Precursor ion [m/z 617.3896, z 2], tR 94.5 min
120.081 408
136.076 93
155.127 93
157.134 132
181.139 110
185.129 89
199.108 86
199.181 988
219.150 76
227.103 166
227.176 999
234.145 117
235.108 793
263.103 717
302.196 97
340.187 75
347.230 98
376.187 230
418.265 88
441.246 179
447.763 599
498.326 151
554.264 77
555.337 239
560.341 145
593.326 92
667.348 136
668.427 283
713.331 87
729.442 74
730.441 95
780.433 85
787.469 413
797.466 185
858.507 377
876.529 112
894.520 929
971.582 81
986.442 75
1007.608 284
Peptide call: LILPELGPVFK(+8.01)
Confidence: confident, 99%
PTMs: a heavy SILAC label on K11; Formula: C55[13C]6H100N10[15N]2O14; Monoisotopic mass: 1232.7624 Da; Matched intensity: 55%; Bonds covered: 7 of 10; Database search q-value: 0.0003; Source protein: SCY1-like protein 2 (SCYL2, Q6P3W7); Protein positions: 408-418; Measured neutral mass: 1232.765 Da
Matched peaks:
120.081 408 immonium F
136.076 93 unknown
155.127 93 y1
157.134 132 unknown
181.139 110 unknown
185.129 89 unknown
199.108 86 internal PE-CO
199.181 988 a2
219.150 76 unknown
227.103 166 internal PE
227.176 999 b2
234.145 117 unknown
235.108 793 unknown
263.103 717 unknown
302.196 97 y2
340.187 75 internal LPE
347.230 98 unknown
376.187 230 unknown
418.265 88 unknown
441.246 179 unknown
447.763 599 y8 2+
498.326 151 unknown
554.264 77 unknown
555.337 239 y5
560.341 145 unknown
593.326 92 internal PELGPV
667.348 136 unknown
668.427 283 y6
713.331 87 unknown
729.442 74 unknown
730.441 95 unknown
780.433 85 y7-NH3
787.469 413 unknown
797.466 185 y7
858.507 377 unknown
876.529 112 unknown
894.520 929 y8
971.582 81 unknown
986.442 75 unknown
1007.608 284 y9

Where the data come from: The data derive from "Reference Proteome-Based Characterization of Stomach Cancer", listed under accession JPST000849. The sample comes from Homo sapiens. Quantitative proteomic characterization of stomach (gastric) cancer cell lines using a SILAC-labelled reference proteome as an internal standard. Several gastric cancer cell lines (SNU-1, SNU-5, SNU-16, MKN-45, MKN-74) were analysed with replicates and peptide fractionation. Sample details: strain: SNU-1; material: cells; health: stomach cancer; fraction: fraction 7. The sample was digested using trypsin. Fragment spectra were generated by HCD and measured on Q Exactive.